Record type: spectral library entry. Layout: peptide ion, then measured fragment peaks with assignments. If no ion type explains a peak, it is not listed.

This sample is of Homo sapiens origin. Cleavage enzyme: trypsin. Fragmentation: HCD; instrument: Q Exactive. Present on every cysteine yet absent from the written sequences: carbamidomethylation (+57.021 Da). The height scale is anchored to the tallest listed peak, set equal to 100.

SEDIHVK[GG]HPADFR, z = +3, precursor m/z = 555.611
102.056: 11 immonium E;
110.072: 39 immonium H;
112.088: 4 immonium R-NH3;
120.081: 17 immonium F;
175.119: 20 y1;
189.087: 16 a2;
209.139: 4 int. HV-CO;
217.082: 13 b2;
223.156: 5 int. IH-CO;
237.135: 6 int. HV;
245.077: 4 int. ED;
251.151: 5 int. IH;
284.125: 7 int. PAD;
303.156: 17 y5 2+;
305.161: 4 y2-NH3;
322.188: 100 y2;
332.109: 17 b3;
366.177: 4 int. DIH;
437.215: 12 y3;
508.252: 8 y4;
605.306: 19 y5;
610.821: 5 y9 2+;
611.323: 5 y9 2+ isotope;
742.363: 9 y6;
984.500: 5 y7
Estimated confidence: 99%